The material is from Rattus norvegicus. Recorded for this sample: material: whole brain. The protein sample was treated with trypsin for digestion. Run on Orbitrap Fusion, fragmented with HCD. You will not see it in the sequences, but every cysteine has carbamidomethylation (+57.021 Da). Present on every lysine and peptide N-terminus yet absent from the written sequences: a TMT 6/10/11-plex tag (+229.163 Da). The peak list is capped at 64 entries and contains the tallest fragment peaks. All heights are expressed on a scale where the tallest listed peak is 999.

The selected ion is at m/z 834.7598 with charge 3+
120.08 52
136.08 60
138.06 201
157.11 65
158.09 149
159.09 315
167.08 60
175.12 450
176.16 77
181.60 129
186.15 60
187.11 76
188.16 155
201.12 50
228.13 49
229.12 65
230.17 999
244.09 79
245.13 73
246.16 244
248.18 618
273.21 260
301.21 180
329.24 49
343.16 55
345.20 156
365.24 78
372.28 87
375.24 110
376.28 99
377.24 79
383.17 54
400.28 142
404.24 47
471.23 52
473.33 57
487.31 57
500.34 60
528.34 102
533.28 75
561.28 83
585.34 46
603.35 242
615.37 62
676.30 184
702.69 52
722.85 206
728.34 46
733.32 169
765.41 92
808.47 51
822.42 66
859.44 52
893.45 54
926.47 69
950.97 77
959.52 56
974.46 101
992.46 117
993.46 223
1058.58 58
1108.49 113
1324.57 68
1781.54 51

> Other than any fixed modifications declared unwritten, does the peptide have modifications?
None to report.

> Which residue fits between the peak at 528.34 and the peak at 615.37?
The gap equals 87.03 and corresponds to serine (S), which has a residue mass of 87.03.

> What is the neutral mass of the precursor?
Taking the proton mass 1.00728 off the m/z and then multiplying by 3 gives 2501.258 Da.

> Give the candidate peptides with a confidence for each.
AVQSEDDARQDVIQDVEISR, probability 0.99

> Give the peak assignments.
157.11 (y1-18), 158.09 (y1-17), 175.12 (y1), 230.17 (cleaved tag), 245.13 (y2-17), 273.21 (a1), 301.21 (b1), 343.16 (QDV internal), 372.28 (a2), 375.24 (y3), 400.28 (b2), 471.23 (DARQ internal), 500.34 (a3), 528.34 (b3), 585.34 (y5-18), 603.35 (y5), 615.37 (b4), 722.85 (b11(2+)), 822.42 (y14(2+)), 859.44 (b6), 959.52 (y8), 974.46 (b7), 1058.58 (y9)

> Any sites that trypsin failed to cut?
n = 1; after R9.

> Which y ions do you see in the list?
y1, y3, y5, y8, y9 and y14.